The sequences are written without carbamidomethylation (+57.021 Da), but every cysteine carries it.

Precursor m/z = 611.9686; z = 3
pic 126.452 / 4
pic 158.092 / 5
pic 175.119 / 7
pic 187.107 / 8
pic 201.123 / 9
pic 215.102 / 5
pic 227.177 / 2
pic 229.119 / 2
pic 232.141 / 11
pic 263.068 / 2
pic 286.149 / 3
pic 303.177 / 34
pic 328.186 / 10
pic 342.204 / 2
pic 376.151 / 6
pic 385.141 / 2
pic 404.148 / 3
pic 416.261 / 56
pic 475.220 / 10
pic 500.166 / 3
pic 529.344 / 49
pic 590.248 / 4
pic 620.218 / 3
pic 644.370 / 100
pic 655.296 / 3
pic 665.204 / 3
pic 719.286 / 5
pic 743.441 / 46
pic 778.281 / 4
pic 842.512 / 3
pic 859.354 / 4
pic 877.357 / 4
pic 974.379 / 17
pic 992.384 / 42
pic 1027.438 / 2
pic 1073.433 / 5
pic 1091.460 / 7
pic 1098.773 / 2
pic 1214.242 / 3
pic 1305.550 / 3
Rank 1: VDLM(+15.99)DEGTDVVDILAGR
Chance of being right: 99%
Lower-ranked matches: none
Monoisotopic mass: 1832.8826 Da
Explained intensity: 94%
Bond coverage: 14 of 16
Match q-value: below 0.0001
Taxon: Sordaria macrospora
Annotated peaks: 158.092 y1-NH3, 175.119 y1, 187.107 a2, 201.123 internal DL-CO, 215.102 b2, 227.177 internal IL, 229.119 internal DL, 232.141 y2, 263.068 internal M(+15.99)D, 286.149 y3-NH3, 303.177 y3, 328.186 b3, 342.204 internal DIL, 376.151 internal DLM(+15.99), 416.261 y4, 475.220 b4, 529.344 y5, 590.248 b5, 644.370 y6, 655.296 b6-CH4SO, 719.286 b6, 743.441 y7, 842.512 y8, 859.354 b8-H2O, 877.357 b8, 974.379 b9-H2O, 992.384 b9, 1073.433 b10-H2O, 1091.460 b10, 1305.550 b12

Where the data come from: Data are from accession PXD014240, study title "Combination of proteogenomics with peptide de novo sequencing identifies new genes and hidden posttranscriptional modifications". Material from Sordaria macrospora was analysed. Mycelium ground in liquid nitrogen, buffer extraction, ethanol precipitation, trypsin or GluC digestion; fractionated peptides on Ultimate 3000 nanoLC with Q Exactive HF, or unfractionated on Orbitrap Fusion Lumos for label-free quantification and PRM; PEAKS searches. Protein cleavage by trypsin.